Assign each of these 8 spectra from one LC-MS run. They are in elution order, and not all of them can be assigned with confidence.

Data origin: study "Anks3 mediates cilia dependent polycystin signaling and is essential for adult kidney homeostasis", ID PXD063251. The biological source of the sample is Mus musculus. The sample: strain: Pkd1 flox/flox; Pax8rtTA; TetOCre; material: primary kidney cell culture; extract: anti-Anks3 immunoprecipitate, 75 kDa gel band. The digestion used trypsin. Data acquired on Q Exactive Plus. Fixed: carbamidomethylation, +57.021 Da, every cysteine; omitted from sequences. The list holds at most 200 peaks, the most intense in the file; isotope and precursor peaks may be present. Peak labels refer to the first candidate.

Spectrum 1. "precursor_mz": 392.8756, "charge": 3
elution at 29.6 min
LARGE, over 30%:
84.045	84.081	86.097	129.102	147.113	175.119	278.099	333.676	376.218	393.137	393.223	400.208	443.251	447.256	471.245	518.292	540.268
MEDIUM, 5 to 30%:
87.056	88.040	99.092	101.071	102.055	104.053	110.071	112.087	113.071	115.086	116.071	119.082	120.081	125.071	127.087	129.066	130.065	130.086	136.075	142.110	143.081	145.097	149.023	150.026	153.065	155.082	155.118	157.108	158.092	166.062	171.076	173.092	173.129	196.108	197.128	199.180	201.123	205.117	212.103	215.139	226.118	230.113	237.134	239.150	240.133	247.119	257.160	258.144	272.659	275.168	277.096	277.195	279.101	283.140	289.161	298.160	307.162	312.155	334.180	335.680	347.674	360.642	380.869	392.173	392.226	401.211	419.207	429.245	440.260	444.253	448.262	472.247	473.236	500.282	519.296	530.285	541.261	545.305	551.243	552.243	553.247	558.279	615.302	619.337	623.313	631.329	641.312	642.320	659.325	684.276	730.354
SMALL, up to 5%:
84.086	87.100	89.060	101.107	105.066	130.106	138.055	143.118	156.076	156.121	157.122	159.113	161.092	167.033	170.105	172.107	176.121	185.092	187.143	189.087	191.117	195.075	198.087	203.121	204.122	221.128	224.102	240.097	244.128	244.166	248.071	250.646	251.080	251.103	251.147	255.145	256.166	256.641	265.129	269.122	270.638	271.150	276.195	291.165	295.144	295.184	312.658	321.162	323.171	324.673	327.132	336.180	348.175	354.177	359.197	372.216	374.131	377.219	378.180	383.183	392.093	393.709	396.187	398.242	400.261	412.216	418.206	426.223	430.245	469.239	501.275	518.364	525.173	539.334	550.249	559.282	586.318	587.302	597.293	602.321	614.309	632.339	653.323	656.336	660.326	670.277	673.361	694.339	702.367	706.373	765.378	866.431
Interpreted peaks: 147.113 y1, 275.168 y2, 376.218 y3, 447.256 y4, 518.292 y5, 619.337 y6, 706.373 y7, 400.208 b3, 471.245 b4, 558.279 b5, 659.325 b6, 730.354 b7, 129.102 y1-H2O, 130.086 y1-NH3, 257.160 y2-H2O, 258.144 y2-NH3, 429.245 y4-H2O, 500.282 y5-H2O, 250.646 y5-H2O²⁺, 383.183 b3-NH3, 540.268 b5-H2O, 270.638 b5-H2O²⁺, 641.312 b6-H2O, 321.162 b6-H2O²⁺, 372.216 a3, 443.251 a4, 530.285 a5, 631.329 a6, 702.367 a7, 226.118 int. TAA-H2O, 244.128 int. TAA, 84.045 imm. Q-NH3, 84.081 imm. K-NH3, 101.071 imm. Q, 101.107 imm. K, 112.087 imm. R-NH3, 130.106 y1-H2O isotope, 377.219 y3 isotope, 401.211 b3 isotope, 430.245 y4-H2O isotope, 444.253 a4 isotope, 448.262 y4 isotope, 472.247 b4 isotope, 519.296 y5 isotope, 559.282 b5 isotope, 642.320 b6-H2O isotope, 660.326 b6 isotope
Candidate sequences:
1. RWGASTAATQK, very high, 99%
Formula: C50H81N17O16 | Monoisotopic mass: 1175.6047 Da | Bond coverage: 8 of 10 | Observed mass: 1175.605 Da

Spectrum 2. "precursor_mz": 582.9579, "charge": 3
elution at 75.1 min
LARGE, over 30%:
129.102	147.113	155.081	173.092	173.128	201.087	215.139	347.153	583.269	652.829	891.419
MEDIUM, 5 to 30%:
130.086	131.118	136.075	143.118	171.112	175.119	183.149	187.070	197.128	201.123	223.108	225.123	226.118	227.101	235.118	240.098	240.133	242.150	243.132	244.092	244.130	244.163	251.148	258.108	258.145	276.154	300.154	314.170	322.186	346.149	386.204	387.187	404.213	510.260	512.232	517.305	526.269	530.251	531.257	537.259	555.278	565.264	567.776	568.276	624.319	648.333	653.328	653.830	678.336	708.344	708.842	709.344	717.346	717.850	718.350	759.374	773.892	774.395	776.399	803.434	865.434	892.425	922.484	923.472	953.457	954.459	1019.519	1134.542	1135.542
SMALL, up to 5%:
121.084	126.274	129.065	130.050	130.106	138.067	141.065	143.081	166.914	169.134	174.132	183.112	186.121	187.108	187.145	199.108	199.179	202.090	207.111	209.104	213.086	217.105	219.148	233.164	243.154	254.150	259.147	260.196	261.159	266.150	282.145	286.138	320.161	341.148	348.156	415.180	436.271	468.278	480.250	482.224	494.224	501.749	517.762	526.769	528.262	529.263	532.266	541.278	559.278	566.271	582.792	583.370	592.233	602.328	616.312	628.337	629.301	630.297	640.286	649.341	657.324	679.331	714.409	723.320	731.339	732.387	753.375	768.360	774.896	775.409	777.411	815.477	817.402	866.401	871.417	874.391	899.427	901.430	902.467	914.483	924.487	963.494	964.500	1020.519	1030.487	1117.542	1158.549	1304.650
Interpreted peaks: 147.113 y1, 276.154 y2, 404.213 y3, 648.333 y5, 776.399 y6, 891.419 y7, 1019.519 y8, 510.260 y8²⁺, 1134.542 y9, 567.776 y9²⁺, 624.319 y10²⁺, 1304.650 y11, 652.829 y11²⁺, 717.346 y12²⁺, 773.892 y13²⁺, 559.278 y14³⁺, 201.087 b2, 314.170 b3, 129.102 y1-H2O, 130.086 y1-NH3, 258.145 y2-H2O, 386.204 y3-H2O, 387.187 y3-NH3, 759.374 y6-NH3, 874.391 y7-NH3, 501.749 y8-NH3²⁺, 708.344 y12-H2O²⁺, 482.224 b5-H2O, 953.457 b9-H2O, 173.092 a2, 143.118 int. GL-CO, 171.112 int. GL, 187.070 int. EG, 215.139 int. EL-CO, 225.123 int. EL-H2O, 240.098 int. QE-H2O, 242.150 int. LQ, 243.132 int. EL, 244.092 int. DQ, 244.130 int. DK, 258.108 int. QE, 282.145 int. LEG-H2O, 286.138 int. GLD, 300.154 int. LEG, 415.180 int. EGLD, 130.106 y1-H2O isotope, 202.090 b2 isotope, 243.154 int. LQ isotope, 259.147 y2-H2O isotope, 568.276 y9²⁺ isotope, 649.341 y5 isotope, 653.328 y11²⁺ isotope, 653.830 y11²⁺ 2nd isotope, 708.842 y12-H2O²⁺ isotope, 709.344 y12-H2O²⁺ 2nd isotope, 717.850 y12²⁺ isotope, 718.350 y12²⁺ 2nd isotope, 774.395 y13²⁺ isotope, 774.896 y13²⁺ 2nd isotope, 892.425 y7 isotope, 1020.519 y8 isotope, 1135.542 y9 isotope
Candidate sequences:
1. AELEGLDKDQMLQEK, very high, 99%
Formula: C73H123N19O28S | Monoisotopic mass: 1745.8506 Da | Bond coverage: 13 of 14 | Observed mass: 1745.852 Da

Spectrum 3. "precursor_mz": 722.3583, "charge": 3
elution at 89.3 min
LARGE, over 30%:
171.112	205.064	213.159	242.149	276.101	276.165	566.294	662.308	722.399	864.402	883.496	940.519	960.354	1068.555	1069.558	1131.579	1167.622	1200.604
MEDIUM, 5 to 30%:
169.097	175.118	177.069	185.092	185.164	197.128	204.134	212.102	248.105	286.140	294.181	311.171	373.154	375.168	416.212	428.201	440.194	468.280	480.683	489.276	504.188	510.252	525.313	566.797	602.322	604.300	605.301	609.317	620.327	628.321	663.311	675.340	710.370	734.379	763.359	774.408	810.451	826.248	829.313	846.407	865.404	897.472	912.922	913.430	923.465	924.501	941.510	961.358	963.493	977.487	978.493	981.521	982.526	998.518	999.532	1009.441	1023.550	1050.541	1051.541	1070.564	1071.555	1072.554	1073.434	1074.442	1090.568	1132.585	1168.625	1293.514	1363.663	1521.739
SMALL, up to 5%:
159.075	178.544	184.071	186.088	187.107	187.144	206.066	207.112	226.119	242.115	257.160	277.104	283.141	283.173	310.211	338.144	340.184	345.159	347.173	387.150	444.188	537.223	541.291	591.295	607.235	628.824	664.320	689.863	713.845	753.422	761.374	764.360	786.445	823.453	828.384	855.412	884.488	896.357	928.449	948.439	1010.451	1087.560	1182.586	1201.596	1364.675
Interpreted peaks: 525.313 y4, 753.422 y6, 810.451 y7, 897.472 y8, 998.518 y9, 1200.604 y11, 1363.663 y12, 1521.739 y14, 761.374 y14²⁺, 855.412 y16²⁺, 912.922 y17²⁺, 171.112 b2, 242.149 b3, 1182.586 y11-H2O, 846.407 y16-H2O²⁺, 913.430 y17²⁺ isotope, 1364.675 y12 isotope
Candidate sequences:
1. AVAVDSTGTYMATSGLDHQLK, very high, 99%
Formula: C92H149N25O33S | Monoisotopic mass: 2164.0470 Da | Bond coverage: 12 of 20 | Observed mass: 2164.053 Da

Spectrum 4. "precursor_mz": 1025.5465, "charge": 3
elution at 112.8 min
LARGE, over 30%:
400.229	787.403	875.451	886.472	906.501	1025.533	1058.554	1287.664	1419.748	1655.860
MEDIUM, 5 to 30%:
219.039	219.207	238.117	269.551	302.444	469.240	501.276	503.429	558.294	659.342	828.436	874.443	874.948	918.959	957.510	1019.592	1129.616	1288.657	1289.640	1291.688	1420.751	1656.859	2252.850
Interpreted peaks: 400.229 y3, 501.276 y4, 558.294 y5, 659.342 y6, 787.403 y7, 886.472 y8, 957.510 y9, 1058.554 y10, 1287.664 y13, 1655.860 y17, 828.436 y17²⁺, 469.240 b5, 906.501 b9, 1019.592 b10, 1291.688 b14, 1419.748 b15, 1288.657 y13 isotope, 1420.751 b15 isotope, 1656.859 y17 isotope
Candidate sequences:
1. SPGVQPQLVLGGSAQPASLGTATAVQTGTPQR, high, 90%
Formula: C131H220N40O45 | Monoisotopic mass: 3073.6156 Da | Bond coverage: 14 of 31 | Observed mass: 3073.618 Da

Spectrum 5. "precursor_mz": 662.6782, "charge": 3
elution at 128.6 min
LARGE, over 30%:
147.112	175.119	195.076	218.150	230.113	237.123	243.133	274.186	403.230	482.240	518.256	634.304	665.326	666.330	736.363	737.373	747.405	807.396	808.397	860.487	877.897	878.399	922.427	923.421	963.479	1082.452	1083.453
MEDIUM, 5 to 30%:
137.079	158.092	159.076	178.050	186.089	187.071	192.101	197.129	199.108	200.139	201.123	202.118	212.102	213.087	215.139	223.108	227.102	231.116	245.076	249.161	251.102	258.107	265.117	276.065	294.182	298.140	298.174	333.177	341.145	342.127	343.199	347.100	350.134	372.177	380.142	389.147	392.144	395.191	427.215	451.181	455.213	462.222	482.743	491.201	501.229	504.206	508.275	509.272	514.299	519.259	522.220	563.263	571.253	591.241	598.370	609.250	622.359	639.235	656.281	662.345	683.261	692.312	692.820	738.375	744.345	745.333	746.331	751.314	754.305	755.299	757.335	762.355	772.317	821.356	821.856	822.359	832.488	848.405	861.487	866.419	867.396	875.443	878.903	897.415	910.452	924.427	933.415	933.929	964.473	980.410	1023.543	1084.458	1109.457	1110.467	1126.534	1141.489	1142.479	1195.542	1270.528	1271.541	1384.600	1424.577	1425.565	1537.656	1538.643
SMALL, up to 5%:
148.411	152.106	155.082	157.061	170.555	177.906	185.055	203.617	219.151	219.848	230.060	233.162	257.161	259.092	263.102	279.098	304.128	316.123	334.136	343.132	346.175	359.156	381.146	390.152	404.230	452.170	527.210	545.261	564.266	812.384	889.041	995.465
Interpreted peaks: 147.112 y1, 294.182 y2, 509.272 y4, 622.359 y5, 866.419 y7, 963.479 y8, 482.240 y8²⁺, 1126.534 y9, 747.405 b7, 860.487 b8, 1023.543 b9, 848.405 y7-H2O, 197.129 a2, 832.488 a8, 482.743 y8²⁺ isotope, 861.487 b8 isotope, 964.473 y8 isotope
Candidate sequences:
1. [Gln->pyro-Glu]-QLKPPAELYPEDINTFK, very high, 99%
Formula: C93H140N20O28 | Monoisotopic mass: 1985.0146 Da | Bond coverage: 8 of 16 | Observed mass: 1985.013 Da

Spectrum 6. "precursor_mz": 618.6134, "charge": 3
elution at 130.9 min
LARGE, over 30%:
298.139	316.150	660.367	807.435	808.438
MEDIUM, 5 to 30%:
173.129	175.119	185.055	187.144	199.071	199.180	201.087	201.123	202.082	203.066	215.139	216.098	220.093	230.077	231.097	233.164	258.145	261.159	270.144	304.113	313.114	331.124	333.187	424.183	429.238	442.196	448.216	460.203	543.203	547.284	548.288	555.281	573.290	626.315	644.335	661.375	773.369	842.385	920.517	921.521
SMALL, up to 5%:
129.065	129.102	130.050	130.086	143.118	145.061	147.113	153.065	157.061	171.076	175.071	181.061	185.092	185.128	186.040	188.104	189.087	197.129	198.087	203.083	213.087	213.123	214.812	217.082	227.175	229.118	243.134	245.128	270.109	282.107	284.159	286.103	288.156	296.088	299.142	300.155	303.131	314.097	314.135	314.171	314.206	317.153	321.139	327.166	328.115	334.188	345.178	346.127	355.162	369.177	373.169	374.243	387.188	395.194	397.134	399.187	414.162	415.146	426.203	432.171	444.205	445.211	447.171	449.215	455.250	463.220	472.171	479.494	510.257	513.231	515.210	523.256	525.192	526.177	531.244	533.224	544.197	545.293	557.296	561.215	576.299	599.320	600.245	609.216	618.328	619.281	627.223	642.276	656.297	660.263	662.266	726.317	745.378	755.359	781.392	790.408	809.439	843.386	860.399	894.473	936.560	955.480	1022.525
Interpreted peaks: 220.093 y2, 321.139 y3, 145.061 b2, 258.145 b3, 345.178 b4, 460.203 b5, 573.290 b6, 644.335 b7, 773.369 b8, 860.399 b9, 202.082 y2-H2O, 203.066 y2-NH3, 303.131 y3-H2O, 304.113 y3-NH3, 432.171 y4-H2O, 533.224 y5-H2O, 327.166 b4-H2O, 442.196 b5-H2O, 555.281 b6-H2O, 626.315 b7-H2O, 755.359 b8-H2O, 842.385 b9-H2O, 955.480 b10-H2O, 545.293 a6, 745.378 a8, 203.083 y2-H2O isotope, 843.386 b9-H2O isotope
Candidate sequences:
1. SGLSDLAESLTNDTETNS, very high, 99%
Formula: C73H120N20O36 | Monoisotopic mass: 1852.8174 Da | Bond coverage: 10 of 17 | Observed mass: 1852.818 Da

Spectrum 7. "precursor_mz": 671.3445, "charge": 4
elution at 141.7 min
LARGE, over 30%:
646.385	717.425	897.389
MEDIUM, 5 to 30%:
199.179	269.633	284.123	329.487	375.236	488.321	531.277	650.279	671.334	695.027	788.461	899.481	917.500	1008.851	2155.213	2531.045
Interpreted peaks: 375.236 y3, 488.321 y4, 646.385 y6, 717.425 y7, 788.461 y8, 917.500 y9, 899.481 y9-H2O, 199.179 a2, 284.123 int. PGE
Candidate sequences:
1. LLEEAVAGSGAPGELDGAGAEAASALLSR, low, 60%
2. another sequence or form, low, 40%
Observed mass: 2681.349 Da

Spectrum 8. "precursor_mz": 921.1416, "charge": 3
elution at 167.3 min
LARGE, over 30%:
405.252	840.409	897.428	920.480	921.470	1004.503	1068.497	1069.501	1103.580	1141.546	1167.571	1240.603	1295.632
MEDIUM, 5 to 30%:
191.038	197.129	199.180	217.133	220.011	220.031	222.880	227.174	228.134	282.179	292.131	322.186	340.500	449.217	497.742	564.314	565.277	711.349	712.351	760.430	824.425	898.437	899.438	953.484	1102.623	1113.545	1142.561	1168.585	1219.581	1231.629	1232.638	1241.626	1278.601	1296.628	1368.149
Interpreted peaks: 322.186 y2, 564.314 y4, 711.349 y5, 824.425 y6, 953.484 y7, 1068.497 y8, 1167.571 y9, 1295.632 y10, 1219.581 y20²⁺, 227.174 b2, 760.430 y6-CH4SO, 1004.503 y8-CH4SO, 1231.629 y10-CH4SO, 1278.601 y10-NH3, 1113.545 y18-H2O²⁺, 199.180 a2, 565.277 int. PPPIC, 712.351 int. PPPICF, 1069.501 y8 isotope, 1232.638 y10-CH4SO isotope, 1296.628 y10 isotope
Candidate sequences:
1. LLPPPICFQGPFVQVDELM[Oxidation]EIFR, high, 90%
Formula: C129H197N29O34S2 | Monoisotopic mass: 2760.4019 Da | Bond coverage: 10 of 22 | Observed mass: 2760.403 Da